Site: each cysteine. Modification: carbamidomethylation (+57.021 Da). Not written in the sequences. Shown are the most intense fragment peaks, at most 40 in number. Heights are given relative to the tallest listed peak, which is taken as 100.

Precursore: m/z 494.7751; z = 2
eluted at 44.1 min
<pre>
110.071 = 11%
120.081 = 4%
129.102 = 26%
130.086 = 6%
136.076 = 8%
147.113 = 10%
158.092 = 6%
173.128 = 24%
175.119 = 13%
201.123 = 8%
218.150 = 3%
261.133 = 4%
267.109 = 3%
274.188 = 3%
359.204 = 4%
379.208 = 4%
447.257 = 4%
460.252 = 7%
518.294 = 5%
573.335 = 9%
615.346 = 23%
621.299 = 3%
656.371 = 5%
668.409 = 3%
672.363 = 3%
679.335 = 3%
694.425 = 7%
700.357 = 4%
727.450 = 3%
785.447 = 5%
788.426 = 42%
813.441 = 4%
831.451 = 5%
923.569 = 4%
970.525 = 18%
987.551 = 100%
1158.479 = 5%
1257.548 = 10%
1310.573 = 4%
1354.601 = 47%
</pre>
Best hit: TVSQLGEVR
Estimated confidence: firm
Modified residues: none | Explained intensity: 24% | Bonds covered: 5 of 8 | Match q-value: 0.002 | Precursor neutral mass: 987.536 Da
Peaks accounted for: 158.092 -> y1-NH3, 173.128 -> a2, 175.119 -> y1, 201.123 -> b2, 274.188 -> y2, 460.252 -> y4, 573.335 -> y5, 788.426 -> y7

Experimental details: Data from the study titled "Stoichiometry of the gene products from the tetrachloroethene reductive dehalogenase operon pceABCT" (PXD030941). The digesting enzyme was trypsin. Instrument: Orbitrap Exploris 480.